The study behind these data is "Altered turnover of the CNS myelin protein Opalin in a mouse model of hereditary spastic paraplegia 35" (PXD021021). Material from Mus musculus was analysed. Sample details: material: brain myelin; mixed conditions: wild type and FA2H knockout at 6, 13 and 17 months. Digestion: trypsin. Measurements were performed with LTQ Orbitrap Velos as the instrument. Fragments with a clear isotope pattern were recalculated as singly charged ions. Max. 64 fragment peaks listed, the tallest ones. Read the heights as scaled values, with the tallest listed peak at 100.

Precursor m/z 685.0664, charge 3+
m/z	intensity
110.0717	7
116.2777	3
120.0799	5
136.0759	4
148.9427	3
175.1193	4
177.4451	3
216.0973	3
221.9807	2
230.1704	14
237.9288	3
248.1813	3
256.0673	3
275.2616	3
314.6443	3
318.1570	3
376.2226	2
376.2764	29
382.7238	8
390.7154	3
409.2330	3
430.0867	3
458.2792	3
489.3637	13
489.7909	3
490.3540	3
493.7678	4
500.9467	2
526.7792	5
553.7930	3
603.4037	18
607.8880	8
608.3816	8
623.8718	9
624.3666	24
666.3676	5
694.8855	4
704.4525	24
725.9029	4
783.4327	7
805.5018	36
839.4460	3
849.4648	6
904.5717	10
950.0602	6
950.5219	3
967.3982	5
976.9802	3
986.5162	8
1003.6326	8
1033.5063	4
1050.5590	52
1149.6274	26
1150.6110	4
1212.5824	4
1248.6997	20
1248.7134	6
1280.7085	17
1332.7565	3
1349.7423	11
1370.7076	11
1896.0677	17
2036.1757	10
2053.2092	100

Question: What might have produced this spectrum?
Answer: (+229.16)-FRGPFTDVVTTNLK(+229.16) 99%

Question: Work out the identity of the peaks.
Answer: 1050.5590 is b7+; 805.5018 is y5+; 376.2764 is y1+; 1149.6274 is b8+; 704.4525 is y4+; 1248.6997 is b9+; 603.4037 is y3+; 230.1704 is intact tag; 489.3637 is y2+; 1349.7423 is b10+; 904.5717 is y6+; 1003.6326 is y7+; 666.3676 is b10-H2O++; 120.0799 is imm(F); 725.9029 is b11++; 216.0973 is internal TN; 409.2330 is b5-NH3++